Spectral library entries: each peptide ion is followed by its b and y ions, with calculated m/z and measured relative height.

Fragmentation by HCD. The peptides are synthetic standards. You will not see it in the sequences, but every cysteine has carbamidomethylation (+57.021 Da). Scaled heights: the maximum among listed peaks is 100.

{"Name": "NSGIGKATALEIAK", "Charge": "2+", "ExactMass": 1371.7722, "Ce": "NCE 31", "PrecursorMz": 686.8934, "peakList": [[147.113, 91, "y1"], [202.082, 12, "b2"], [218.150, 92, "y2"], [259.104, 47, "b3"], [331.234, 42, "y3"], [372.188, 30, "b4"], [457.259, 12, "b10^2+"], [460.277, 20, "y4"], [501.303, 25, "y10^2+"], [521.780, 32, "b11^2+"], [557.304, 20, "b6"], [557.845, 13, "y11^2+"], [573.361, 9, "y5"], [586.356, 28, "y12^2+"], [628.341, 30, "b7"], [629.872, 20, "y13^2+"], [644.398, 16, "y6"], [729.389, 13, "b8"], [745.445, 31, "y7"], [800.426, 28, "b9"], [816.483, 71, "y8"], [913.510, 27, "b10"], [944.578, 11, "y9"], [1001.599, 100, "y10"], [1042.553, 67, "b11"], [1155.637, 24, "b12"], [1226.674, 16, "b13"]]}

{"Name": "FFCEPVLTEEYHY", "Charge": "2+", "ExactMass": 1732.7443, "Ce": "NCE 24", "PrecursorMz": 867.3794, "peakList": [[295.144, 45, "b2"], [319.140, 12, "y2"], [455.175, 55, "b3"], [482.203, 6, "y3"], [575.774, 13, "y9^2+"], [584.217, 32, "b4"], [611.246, 8, "y4"], [681.270, 3, "b5"], [720.311, 8, "y11^2+"], [740.289, 11, "y5"], [780.339, 6, "b6"], [793.845, 2, "y12^2+"], [841.336, 32, "y6"], [893.423, 7, "b7"], [954.420, 23, "y7"], [1053.489, 6, "y8"], [1123.513, 1, "b9"], [1150.542, 100, "y9"], [1279.584, 17, "y10"], [1439.615, 10, "y11"]]}

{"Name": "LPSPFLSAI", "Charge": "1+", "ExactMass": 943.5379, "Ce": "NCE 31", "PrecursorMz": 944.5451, "peakList": [[132.102, 1, "y1"], [203.139, 7, "y2"], [211.144, 23, "b2"], [290.171, 6, "y3"], [298.176, 27, "b3"], [395.229, 10, "b4"], [403.255, 12, "y4"], [542.297, 98, "b5"], [550.324, 3, "y5"], [647.376, 100, "y6"], [655.381, 53, "b6"], [734.408, 11, "y7"], [742.413, 19, "b7"], [813.451, 26, "b8"], [831.461, 29, "y8"]]}

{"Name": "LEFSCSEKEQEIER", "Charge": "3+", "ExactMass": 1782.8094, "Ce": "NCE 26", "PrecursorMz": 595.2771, "peakList": [[175.119, 3, "y1"], [243.134, 33, "b2"], [304.162, 2, "y2"], [337.677, 1, "y5^2+"], [390.202, 2, "b3"], [417.246, 3, "y3"], [466.246, 1, "y7^2+"], [477.234, 1, "b4"], [530.767, 1, "y8^2+"], [546.288, 3, "y4"], [555.742, 1, "b9^2+"], [574.283, 6, "y9^2+"], [619.772, 1, "b10^2+"], [637.265, 1, "b5"], [654.298, 15, "y10^2+"], [674.347, 3, "y5"], [684.293, 1, "b11^2+"], [697.814, 30, "y11^2+"], [771.349, 100, "y12^2+"], [803.389, 3, "y6"], [835.870, 25, "y13^2+"], [931.484, 2, "y7"], [1060.527, 1, "y8"], [1110.477, 1, "b9"], [1147.559, 1, "y9"], [1238.536, 1, "b10"], [1307.590, 1, "y10"], [1367.578, 1, "b11"]]}

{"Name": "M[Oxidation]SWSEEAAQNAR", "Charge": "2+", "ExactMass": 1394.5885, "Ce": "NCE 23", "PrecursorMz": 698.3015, "peakList": [[175.119, 13, "y1"], [235.075, 37, "b2"], [246.156, 10, "y2"], [360.199, 19, "y3"], [421.154, 53, "b3"], [488.258, 24, "y4"], [508.186, 14, "b4"], [559.295, 40, "y5"], [581.268, 15, "y10^2+"], [630.332, 43, "y6"], [637.229, 12, "b5"], [759.374, 43, "y7"], [766.271, 7, "b6"], [837.308, 7, "b7"], [888.417, 42, "y8"], [908.345, 7, "b8"], [975.449, 100, "y9"], [1036.404, 13, "b9"], [1161.528, 43, "y10"]]}

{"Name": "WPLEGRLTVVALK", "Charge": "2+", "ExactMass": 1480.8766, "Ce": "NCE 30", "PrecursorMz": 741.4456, "peakList": [[147.113, 83, "y1"], [260.197, 67, "y2"], [284.139, 4, "b2"], [331.234, 49, "y3"], [397.223, 17, "b3"], [430.302, 8, "y4"], [477.264, 5, "b8^2+"], [478.816, 5, "y9^2+"], [526.798, 17, "b9^2+"], [576.332, 43, "b10^2+"], [599.880, 6, "y11^2+"], [611.851, 100, "b11^2+"], [648.406, 90, "y12^2+"], [668.393, 20, "b12^2+"], [956.625, 16, "y9"], [1052.589, 21, "b9"], [1085.668, 6, "y10"], [1151.657, 37, "b10"], [1198.752, 28, "y11"], [1222.694, 70, "b11"], [1295.805, 8, "y12"], [1335.778, 41, "b12"]]}